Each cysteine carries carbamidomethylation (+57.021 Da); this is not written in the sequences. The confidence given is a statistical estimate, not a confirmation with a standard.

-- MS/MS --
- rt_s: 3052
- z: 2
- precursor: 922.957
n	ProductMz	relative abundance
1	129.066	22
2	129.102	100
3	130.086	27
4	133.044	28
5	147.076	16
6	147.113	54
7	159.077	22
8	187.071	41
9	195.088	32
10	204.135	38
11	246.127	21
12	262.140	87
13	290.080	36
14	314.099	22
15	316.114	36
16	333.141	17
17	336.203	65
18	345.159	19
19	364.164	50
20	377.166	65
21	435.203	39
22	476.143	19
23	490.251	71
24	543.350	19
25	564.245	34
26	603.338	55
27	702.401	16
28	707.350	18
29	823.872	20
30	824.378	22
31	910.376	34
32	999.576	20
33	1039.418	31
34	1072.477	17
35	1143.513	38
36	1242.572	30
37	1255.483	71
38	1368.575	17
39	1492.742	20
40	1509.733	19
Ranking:
#1 VVHGGEQYSDAVIIDDK	very high, 99%
Modifications: none
Molecular formula: C80H125N21O29
Calculated monoisotopic mass: 1843.8952 Da
Bond coverage: 10 of 16
Neutral mass: 1843.899 Da
What each peak is: 129.10 -> y1-H2O, 130.09 -> y1-NH3, 147.11 -> y1, 159.08 -> internal GE-CO, 187.07 -> internal GE, 195.09 -> internal HG, 262.14 -> y2, 336.20 -> b3, 377.17 -> y3, 490.25 -> y4, 603.34 -> y5, 702.40 -> y6, 707.35 -> b7, 823.87 -> y15²⁺, 824.38 -> y15²⁺ 13C, 1072.48 -> b10, 1143.51 -> b11, 1242.57 -> b12, 1509.73 -> y14

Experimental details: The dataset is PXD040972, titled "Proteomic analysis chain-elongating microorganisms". Peptides were generated by digestion with trypsin. Which instrument and fragmentation? Q Exactive and HCD.